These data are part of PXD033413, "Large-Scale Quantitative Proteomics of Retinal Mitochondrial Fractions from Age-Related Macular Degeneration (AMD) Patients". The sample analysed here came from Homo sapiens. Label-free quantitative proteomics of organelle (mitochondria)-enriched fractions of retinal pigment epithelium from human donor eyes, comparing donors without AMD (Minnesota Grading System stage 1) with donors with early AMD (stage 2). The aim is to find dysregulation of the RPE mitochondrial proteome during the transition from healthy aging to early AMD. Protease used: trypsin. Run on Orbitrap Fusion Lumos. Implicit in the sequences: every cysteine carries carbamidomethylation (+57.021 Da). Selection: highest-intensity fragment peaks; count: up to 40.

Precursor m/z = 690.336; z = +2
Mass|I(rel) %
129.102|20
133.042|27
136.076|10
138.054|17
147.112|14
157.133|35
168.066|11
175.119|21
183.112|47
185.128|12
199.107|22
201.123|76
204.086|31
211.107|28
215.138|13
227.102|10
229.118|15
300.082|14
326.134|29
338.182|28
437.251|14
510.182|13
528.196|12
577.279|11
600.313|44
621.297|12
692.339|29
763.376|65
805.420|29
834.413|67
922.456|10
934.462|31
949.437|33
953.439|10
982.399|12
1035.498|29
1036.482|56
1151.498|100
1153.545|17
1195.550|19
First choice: AICTEIANCSLK, probability 99%
Calculated mass: 1378.6585 Da; Matched intensity: 23%; Cleavages seen: 7 of 11; Protein match: Inactive phospholipase D5 (PLD5, Q8N7P1); Protein positions: 401-412; Species: Homo sapiens; Residues the ladder does not order: A1-I2, N8-L11
Annotation: 129.102 [y1-H2O], 133.042 [imm(C(cam))], 147.112 [y1], 157.133 [a2], 185.128 [b2], 621.297 [y5], 692.339 [y6], 805.420 [y7], 934.462 [y8], 1035.498 [y9], 1195.550 [y10]
Probable second peptide in the scan: EVDSDAYYVYR (2+, m/z 690.31): 175.119 [y1], 229.118 [b2], 338.182 [y2], 437.251 [y3], 600.313 [y4], 763.376 [y5], 834.413 [y6], 949.437 [y7], 1151.498 [y9]